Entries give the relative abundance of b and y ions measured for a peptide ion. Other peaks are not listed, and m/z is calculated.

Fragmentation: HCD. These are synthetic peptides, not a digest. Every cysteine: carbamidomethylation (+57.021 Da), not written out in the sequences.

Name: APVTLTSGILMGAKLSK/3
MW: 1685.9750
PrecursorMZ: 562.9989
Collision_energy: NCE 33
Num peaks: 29
147.113 24 y1
169.097 51 b2
234.145 13 y2
268.166 14 b3
302.195 3 y6++
347.229 13 y3
367.715 22 y7++
369.213 14 b4
424.257 15 y8++
475.324 11 y4
480.799 2 y9++
482.297 7 b5
509.310 8 y10++
546.361 10 y5
583.345 3 b6
603.382 100 y6
659.892 13 y13++
670.377 3 b7
710.416 31 y14++
727.398 17 b8
734.423 94 y7
759.950 16 y15++
840.483 15 b9
847.507 67 y8
960.591 9 y9
1017.612 27 y10
1104.645 43 y11
1205.692 23 y12
1318.776 2 y13

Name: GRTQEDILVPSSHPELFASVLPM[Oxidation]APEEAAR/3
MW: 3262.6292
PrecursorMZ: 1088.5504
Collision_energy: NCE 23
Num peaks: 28
175.119 7 y1
494.232 9 y9++
550.774 6 y10++
572.279 4 b5
672.331 12 y6
687.306 12 b6
710.863 19 b13++
743.368 4 y7
800.390 5 b7
823.910 10 b15++
880.452 17 b16++
913.474 11 b8
922.467 8 y17++
953.987 17 b17++
987.456 100 y9
990.996 18 y18++
1012.542 54 b9
1033.021 12 b19++
1034.512 11 y19++
1082.555 20 b20++
1100.541 39 y10
1139.097 40 b21++
1199.609 7 y11
1286.641 13 y12
1357.678 9 y13
1420.718 13 b13
1504.746 7 y14
1843.926 6 y17

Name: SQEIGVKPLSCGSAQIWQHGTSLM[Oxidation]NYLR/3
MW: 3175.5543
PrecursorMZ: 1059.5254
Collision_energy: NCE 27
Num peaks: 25
175.119 15 y1
216.098 24 b2
345.140 44 b3
458.225 15 b4
515.246 15 b5
604.298 23 y10++
614.314 34 b6
668.327 8 y11++
761.367 17 y12++
771.883 11 b15++
817.909 9 y13++
828.425 9 b16++
881.938 8 y14++
912.461 15 y7
917.457 9 y15++
921.464 8 b17++
1013.508 11 y8
1070.530 47 y9
1113.015 11 y19++
1207.589 35 y10
1218.083 100 y21++
1282.131 27 y22++
1360.176 21 y24++
1501.729 11 b27++
1521.727 14 y12

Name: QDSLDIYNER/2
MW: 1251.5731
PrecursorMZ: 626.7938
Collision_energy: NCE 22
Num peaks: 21
175.119 5 y1
244.093 26 b2
304.162 7 y2
331.125 9 b3
405.193 1 y6++
418.204 26 y3
444.209 6 b4
461.735 4 y7++
505.251 3 y8++
559.236 9 b5
562.765 1 y9++
581.268 100 y4
672.320 5 b6
694.352 42 y5
809.379 68 y6
835.383 1 b7
922.463 13 y7
949.426 1 b8
1009.495 28 y8
1078.469 1 b9
1124.522 6 y9

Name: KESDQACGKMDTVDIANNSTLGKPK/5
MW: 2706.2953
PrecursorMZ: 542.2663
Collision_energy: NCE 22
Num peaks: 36
147.113 1 y1
244.166 5 y2
258.145 1 b2
294.635 4 b5++
330.153 3 b6++
343.861 1 y10+++
372.261 1 y3
381.556 3 y11+++
410.169 2 b7++
419.898 4 y12+++
422.748 1 y8++
429.282 2 y4
451.192 4 b12+++
452.921 4 y13+++
460.204 3 b4
479.769 12 y9++
502.727 1 b9++
515.288 41 y10++
522.557 3 b14+++
571.830 20 y11++
588.262 8 b5
625.761 7 b11++
629.344 100 y12++
630.331 22 y18+++
643.414 1 y6
659.299 6 b6
676.284 50 b12++
678.878 3 y13++
683.675 11 y19+++
707.354 7 y20+++
725.819 7 b13++
730.446 1 y7
783.332 18 b14++
819.330 2 b7
839.874 2 b15++
844.489 1 y8

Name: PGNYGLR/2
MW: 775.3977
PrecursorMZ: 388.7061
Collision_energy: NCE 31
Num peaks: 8
155.081 17 b2
175.119 11 y1
269.124 7 b3
288.203 1 y2
345.224 11 y3
508.288 11 y4
622.331 22 y5
679.352 100 y6

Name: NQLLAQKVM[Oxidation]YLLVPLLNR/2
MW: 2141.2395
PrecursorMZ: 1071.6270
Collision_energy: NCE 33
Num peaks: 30
175.119 10 y1
243.109 52 b2
289.162 5 y2
356.193 58 b3
402.246 4 y3
469.277 19 b4
540.314 15 b5
612.383 100 y5
668.373 8 b6
711.451 24 y6
737.944 5 y12++
796.468 2 b7
801.974 1 y13++
824.535 19 y7
837.492 6 y14++
894.034 6 y15++
895.536 16 b8
937.619 11 y8
950.576 2 y16++
1042.571 2 b9
1100.683 19 y9
1205.635 2 b10
1247.718 12 y10
1318.719 2 b11
1346.786 15 y11
1431.803 5 b12
1474.881 8 y12
1530.871 7 b13
1602.940 2 y13
1673.977 5 y14

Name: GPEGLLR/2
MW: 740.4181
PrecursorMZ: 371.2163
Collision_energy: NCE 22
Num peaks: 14
155.081 65 b2
175.119 12 y1
229.658 1 y4++
284.124 24 b3
288.203 14 y2
294.179 1 y5++
341.146 3 b4
342.706 77 y6++
401.287 10 y3
454.230 3 b5
458.309 99 y4
567.314 1 b6
587.351 100 y5
684.404 1 y6

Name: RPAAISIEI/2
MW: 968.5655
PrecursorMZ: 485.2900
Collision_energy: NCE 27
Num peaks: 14
132.102 39 y1
254.161 1 b2
261.145 11 y2
298.679 6 b6++
325.198 1 b3
355.221 3 b7++
374.229 1 y3
396.235 4 b4
419.743 5 b8++
461.261 1 y4
509.319 19 b5
596.352 55 b6
709.436 100 b7
838.478 88 b8

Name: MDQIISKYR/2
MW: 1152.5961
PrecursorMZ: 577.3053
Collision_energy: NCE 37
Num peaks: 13
175.119 46 y1
247.075 16 b2
333.700 2 y5++
338.182 12 y2
375.133 42 b3
466.277 10 y3
488.217 6 b4
511.785 3 y8++
553.309 62 y4
666.393 100 y5
779.477 42 y6
907.536 20 y7
1022.563 18 y8